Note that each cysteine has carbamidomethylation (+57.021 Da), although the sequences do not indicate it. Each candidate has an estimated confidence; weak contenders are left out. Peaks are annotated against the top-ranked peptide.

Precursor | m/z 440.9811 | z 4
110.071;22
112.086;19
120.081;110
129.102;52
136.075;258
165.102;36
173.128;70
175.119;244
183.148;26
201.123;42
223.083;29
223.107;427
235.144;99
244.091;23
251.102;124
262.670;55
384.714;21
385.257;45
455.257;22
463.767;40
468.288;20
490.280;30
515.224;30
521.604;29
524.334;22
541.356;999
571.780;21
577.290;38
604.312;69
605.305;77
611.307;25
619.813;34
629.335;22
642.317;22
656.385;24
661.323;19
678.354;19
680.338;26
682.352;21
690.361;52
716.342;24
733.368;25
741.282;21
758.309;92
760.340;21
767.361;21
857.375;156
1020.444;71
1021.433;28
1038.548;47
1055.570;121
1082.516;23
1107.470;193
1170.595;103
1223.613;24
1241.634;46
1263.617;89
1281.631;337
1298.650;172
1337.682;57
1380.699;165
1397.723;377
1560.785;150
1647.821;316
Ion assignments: 175.12 = y1 +R, 541.36 = y4 +PIR, 656.39 = y5 +D, 463.77 = y7 2+ +NR, 1055.57 = y8 +E, 1170.60 = y9 +D, 1298.65 = y10 +Q, 1397.72 = y11 +V, 1560.79 = y12 +Y, 1647.82 = y13 +S, 201.12 = b2 +IS, 524.33 = y4-NH3, 262.67 = y4-NH3 2+, 455.26 = y7-NH3 2+, 1038.55 = y8-NH3, 577.29 = y9-NH3 2+, 1281.63 = y10-NH3, 1380.70 = y11-NH3, 690.36 = y11-H2O 2+, 173.13 = a2, 223.11 = int(SY-CO), 244.09 = int(QD), 251.10 = int(SY), 515.22 = int(DENR), 112.09 = imm R-NH3, 136.08 = imm Y
Sequence: ISYVQDENRDPIRR (99%)
Mods: none | Elemental formula: C74H121N25O25 | Monoisotopic mass: 1759.8965 Da | Intensity explained: 71% | Cleavages seen: 10 of 13 | Residues whose order the peaks leave open: N8-R9, P11-R13

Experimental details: The digestion used trypsin. Instrument used: Orbitrap Fusion Lumos.